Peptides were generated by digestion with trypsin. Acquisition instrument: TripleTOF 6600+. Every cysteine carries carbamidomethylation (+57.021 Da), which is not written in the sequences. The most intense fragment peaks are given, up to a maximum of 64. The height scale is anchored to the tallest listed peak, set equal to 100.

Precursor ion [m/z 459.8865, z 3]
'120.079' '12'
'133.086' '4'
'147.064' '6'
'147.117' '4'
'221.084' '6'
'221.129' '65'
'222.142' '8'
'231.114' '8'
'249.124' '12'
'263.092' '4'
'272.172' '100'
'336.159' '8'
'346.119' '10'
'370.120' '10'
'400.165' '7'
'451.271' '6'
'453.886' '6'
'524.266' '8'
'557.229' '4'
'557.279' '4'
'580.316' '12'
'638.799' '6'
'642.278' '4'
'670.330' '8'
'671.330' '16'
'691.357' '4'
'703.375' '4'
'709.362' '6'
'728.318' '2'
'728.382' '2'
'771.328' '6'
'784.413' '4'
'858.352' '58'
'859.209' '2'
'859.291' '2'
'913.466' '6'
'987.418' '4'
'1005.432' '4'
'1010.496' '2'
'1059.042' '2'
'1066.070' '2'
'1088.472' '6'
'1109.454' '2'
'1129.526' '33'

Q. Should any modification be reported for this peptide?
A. No modification to report.

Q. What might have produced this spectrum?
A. TFSEEIFHDPR
Certainty: 99%

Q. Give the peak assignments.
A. 272.172 -> y2, 221.129 -> a2, 1129.526 -> y9, 671.330 -> y5, 120.079 -> imm F, 249.124 -> b2, 231.114 -> b2-H2O, 336.159 -> b3, 524.266 -> y4, 400.165 -> int FHD, 453.886 -> precursor-H2O^3+, 638.799 -> y10^2+, 913.466 -> y7, 1088.472 -> b9-H2O, 784.413 -> y6

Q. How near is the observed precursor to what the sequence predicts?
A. Calculated m/z 459.8860 implies an error of +1.2 ppm.